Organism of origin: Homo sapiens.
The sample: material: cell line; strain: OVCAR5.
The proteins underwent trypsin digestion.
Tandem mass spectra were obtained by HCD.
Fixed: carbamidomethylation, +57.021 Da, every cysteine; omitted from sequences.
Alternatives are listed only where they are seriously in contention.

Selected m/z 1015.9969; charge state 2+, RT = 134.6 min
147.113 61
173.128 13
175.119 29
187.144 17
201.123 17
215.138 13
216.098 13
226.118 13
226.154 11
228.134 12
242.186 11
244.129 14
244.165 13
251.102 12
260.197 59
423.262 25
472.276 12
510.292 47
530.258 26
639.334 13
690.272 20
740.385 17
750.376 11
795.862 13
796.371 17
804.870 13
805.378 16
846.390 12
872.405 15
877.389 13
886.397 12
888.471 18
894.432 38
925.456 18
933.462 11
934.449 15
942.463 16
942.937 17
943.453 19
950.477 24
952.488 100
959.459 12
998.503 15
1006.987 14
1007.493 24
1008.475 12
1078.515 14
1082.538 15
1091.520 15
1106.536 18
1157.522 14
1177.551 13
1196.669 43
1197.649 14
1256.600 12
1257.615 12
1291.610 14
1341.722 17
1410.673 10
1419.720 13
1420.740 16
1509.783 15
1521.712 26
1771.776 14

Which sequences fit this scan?
KDAEMDRIFANTESYLK (confident)

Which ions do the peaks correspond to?
147.113 y1; 260.197 y2; 510.292 y4; 894.432 y15^2+; 1521.712 b13; 423.262 y3; 1007.493 p-17^2+; 690.272 b6; 943.453 y16-17^2+; 925.456 y8; 1106.536 b9; 796.371 b14-17^2+; 1341.722 y11; 942.937 b16^2+; 740.385 y6; 805.378 b14^2+ isotope; 1006.987 p-18^2+; 244.129 b2; 1771.776 b15; 1291.610 b11; 795.862 b14-18^2+; 216.098 internal NT; 639.334 y5; 804.870 b14^2+; 877.389 b15-18^2+; 226.118 b2-18; 1177.551 b10; 886.397 b15^2+; 846.390 b7; 251.102 internal SY; 959.459 b8; 242.186 y2-18